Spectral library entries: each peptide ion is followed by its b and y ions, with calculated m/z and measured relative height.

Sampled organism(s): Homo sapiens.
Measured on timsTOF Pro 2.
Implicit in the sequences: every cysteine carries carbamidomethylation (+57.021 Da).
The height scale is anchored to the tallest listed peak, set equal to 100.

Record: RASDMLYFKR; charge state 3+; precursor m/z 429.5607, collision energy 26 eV
307.1765 ... 27 y4^2 / 315.1775 ... 36 b3 / 430.2045 ... 100 b4 / 450.2823 ... 51 y3
561.2449 ... 43 b5 / 565.7868 ... 8 y9^2 / 613.3456 ... 22 y4 / 674.3290 ... 61 b6
726.4297 ... 35 y5

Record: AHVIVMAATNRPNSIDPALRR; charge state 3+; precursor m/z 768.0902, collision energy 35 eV
209.1033 ... 21 b2 / 258.1743 ... 8 y4^2 / 306.7007 ... 90 y5^2 / 308.1717 ... 100 b3
331.2201 ... 7 y2 / 364.2141 ... 12 y6^2 / 420.7561 ... 1 y7^2 / 421.2558 ... 65 b4
444.3041 ... 7 y3 / 464.2722 ... 5 y8^2 / 515.3412 ... 3 y4 / 520.3242 ... 59 b5
569.8200 ... 7 y10^2 / 582.8190 ... 7 b11^2 / 612.3940 ... 76 y5 / 647.8705 ... 7 y11^2
651.3647 ... 17 b6 / 704.8920 ... 7 y12^2 / 722.4018 ... 12 b7 / 727.4210 ... 6 y6
731.8828 ... 6 b14^2 / 755.4158 ... 11 y13^2 / 790.9344 ... 25 y14^2 / 793.4389 ... 14 b8
826.4530 ... 20 y15^2 / 840.5050 ... 6 y7 / 845.9383 ... 8 b16^2 / 891.9732 ... 52 y16^2
894.4647 ... 7 b17^2 / 894.4866 ... 7 b9 / 927.5370 ... 6 y8 / 929.9833 ... 5 b18^2
941.5074 ... 71 y17^2 / 986.5253 ... 3 b19^2 / 998.0494 ... 56 y18^2 / 1008.5295 ... 6 b10
1041.5800 ... 1 y9 / 1047.5836 ... 58 y19^2 / 1064.5758 ... 11 b20^2 / 1116.1132 ... 2 y20^2
1138.6327 ... 5 y10 / 1164.6306 ... 6 b11 / 1294.7339 ... 3 y11 / 1462.7583 ... 1 b14
1575.8424 ... 3 b15 / 1580.8616 ... 4 y14 / 1690.8694 ... 9 b16

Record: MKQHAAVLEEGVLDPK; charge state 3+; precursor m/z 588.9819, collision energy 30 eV
244.1656 ... 100 y2 / 298.6523 ... 42 b5^2 / 628.3665 ... 86 y6 / 647.3347 ... 58 b12^2
667.3345 ... 22 b6 / 766.4028 ... 20 b7 / 879.4869 ... 20 b8

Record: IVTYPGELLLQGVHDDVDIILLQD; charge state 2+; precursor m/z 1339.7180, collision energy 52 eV
262.1034 ... 42 y2 / 314.2074 ... 27 b3 / 375.1874 ... 58 y3 / 488.2715 ... 33 y4
574.3235 ... 12 b5 / 601.3555 ... 98 y5 / 714.4396 ... 11 y6 / 760.3876 ... 13 b7
829.4666 ... 100 y7 / 873.4716 ... 49 b8 / 986.5557 ... 87 b9 / 1099.6398 ... 43 b10
1227.6984 ... 59 b11 / 1451.7377 ... 30 y13 / 1520.8472 ... 15 b14 / 1579.7963 ... 13 y14
1692.8802 ... 11 y15

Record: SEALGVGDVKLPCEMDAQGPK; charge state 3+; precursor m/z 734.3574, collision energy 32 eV
217.0819 ... 36 b2 / 288.1190 ... 33 b3 / 301.1870 ... 19 y3 / 308.1585 ... 35 y6^2
401.2031 ... 44 b4 / 458.2245 ... 8 b5 / 500.2827 ... 37 y5 / 557.2930 ... 60 b6
566.7417 ... 88 y10^2 / 614.3144 ... 26 b7 / 615.3097 ... 13 y6 / 623.2838 ... 33 y11^2
687.3312 ... 16 y12^2 / 728.3610 ... 37 b14^2 / 736.8654 ... 70 y13^2 / 746.3502 ... 32 y7
822.8896 ... 96 y15^2 / 872.4238 ... 44 y16^2 / 875.3928 ... 50 y8 / 900.9346 ... 100 y17^2
956.5048 ... 15 b10 / 957.4766 ... 63 y18^2 / 992.9952 ... 39 y19^2 / 1035.4233 ... 7 y9
1069.5887 ... 25 b11 / 1132.4762 ... 58 y10 / 1245.5602 ... 30 y11 / 1373.6552 ... 32 y12

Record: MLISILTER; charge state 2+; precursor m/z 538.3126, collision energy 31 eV
245.1318 ... 9 b2 / 304.1616 ... 6 y2 / 358.2159 ... 14 b3 / 405.2092 ... 14 y3
445.2479 ... 7 b4 / 518.2933 ... 28 y4 / 558.3320 ... 9 b5 / 631.3774 ... 26 y5
718.4094 ... 100 y6 / 831.4935 ... 76 y7 / 944.5775 ... 22 y8

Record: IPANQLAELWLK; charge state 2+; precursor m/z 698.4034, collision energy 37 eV
260.1969 ... 41 y2 / 282.1812 ... 51 b3 / 396.2242 ... 17 b4 / 446.2762 ... 98 y3
524.2827 ... 69 b5 / 559.3602 ... 60 y4 / 637.3668 ... 19 b6 / 688.4028 ... 53 y5
708.4039 ... 30 b7 / 759.4399 ... 90 y6 / 837.4465 ... 71 b8 / 872.5240 ... 100 y7
950.5306 ... 40 b9 / 1000.5826 ... 8 y8 / 1114.6255 ... 51 y9 / 1136.6099 ... 9 b10
1185.6626 ... 40 y10 / 1249.6940 ... 19 b11 / 1282.7155 ... 8 y11

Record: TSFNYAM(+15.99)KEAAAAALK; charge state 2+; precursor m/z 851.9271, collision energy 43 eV
260.1969 ... 89 y2 / 331.2340 ... 100 y3 / 450.1983 ... 44 b4 / 473.3082 ... 38 y5
544.3453 ... 48 y6 / 613.2617 ... 48 b5 / 615.3824 ... 54 y7 / 684.2988 ... 26 b6
744.4250 ... 15 y8 / 831.3342 ... 39 b7 / 872.5200 ... 41 y9 / 959.4291 ... 11 b8
1019.5554 ... 16 y10 / 1088.4717 ... 42 b9 / 1090.5925 ... 28 y11 / 1159.5088 ... 24 b10
1230.5459 ... 25 b11 / 1253.6559 ... 10 y12 / 1367.6987 ... 56 y13 / 1372.6202 ... 25 b13
1443.6573 ... 27 b14

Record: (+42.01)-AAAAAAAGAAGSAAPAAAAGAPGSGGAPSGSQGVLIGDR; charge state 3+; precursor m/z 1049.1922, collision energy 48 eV
256.1292 ... 22 b3 / 327.1663 ... 71 b4 / 347.1674 ... 44 y3 / 398.2034 ... 57 b5
460.2514 ... 10 y4 / 469.2405 ... 67 b6 / 540.2776 ... 56 b7 / 573.3355 ... 35 y5
593.3148 ... 47 y12^2 / 597.2991 ... 65 b8 / 668.3362 ... 45 b9 / 672.4039 ... 9 y6
729.4254 ... 9 y7 / 739.3734 ... 47 b10 / 796.3948 ... 38 b11 / 806.4079 ... 25 y18^2
857.4839 ... 29 y8 / 870.4372 ... 79 y20^2 / 883.4268 ... 39 b12 / 941.4743 ... 42 y22^2
1012.5114 ... 44 y24^2 / 1025.5011 ... 18 b14 / 1061.0378 ... 100 y25^2 / 1096.5564 ... 19 y26^2
1185.6222 ... 43 y12 / 1204.1017 ... 9 y29^2 / 1256.6593 ... 43 y13 / 1303.6495 ... 20 y32^2
1313.6808 ... 49 y14 / 1457.7343 ... 11 y16 / 1611.8085 ... 67 y18 / 1682.8456 ... 9 y19

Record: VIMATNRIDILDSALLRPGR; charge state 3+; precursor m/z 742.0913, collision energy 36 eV
329.1932 ... 26 y3 / 435.2694 ... 54 y8^2 / 485.2943 ... 14 y4 / 549.3250 ... 40 y10^2
598.3784 ... 37 y5 / 605.8669 ... 100 y11^2 / 869.5316 ... 42 y8 / 948.5404 ... 27 b17^2
984.5585 ... 12 y9 / 1006.5571 ... 68 y18^2 / 1355.7351 ... 29 b12

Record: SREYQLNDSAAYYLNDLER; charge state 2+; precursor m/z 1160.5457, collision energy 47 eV
417.2456 ... 57 y3 / 536.2463 ... 54 b4 / 1006.4589 ... 100 b8 / 1227.6005 ... 18 y10
1314.6324 ... 75 y11 / 1561.6918 ... 61 b13

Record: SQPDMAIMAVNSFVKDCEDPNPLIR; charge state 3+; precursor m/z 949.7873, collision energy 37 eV
216.0979 ... 50 b2 / 428.1776 ... 10 b4 / 498.3398 ... 61 y4 / 559.2181 ... 65 b5
630.2552 ... 59 b6 / 678.8325 ... 98 y11^2 / 709.4355 ... 58 y6 / 743.3392 ... 25 b7
824.4625 ... 10 y7 / 874.3798 ... 11 b8 / 902.4384 ... 31 y15^2 / 945.4169 ... 44 b9
951.9725 ... 44 y16^2 / 953.5051 ... 24 y8 / 987.4911 ... 76 y17^2 / 1012.4497 ... 77 b18^2
1044.4852 ... 20 b10 / 1053.0114 ... 100 y18^2 / 1069.9633 ... 11 b19^2 / 1109.5533 ... 53 y19^2
1145.0719 ... 25 y20^2 / 1158.5282 ... 41 b11 / 1210.5922 ... 27 y21^2 / 1228.5626 ... 10 y10
1268.1057 ... 42 y22^2 / 1316.6321 ... 79 y23^2 / 1356.6576 ... 28 y11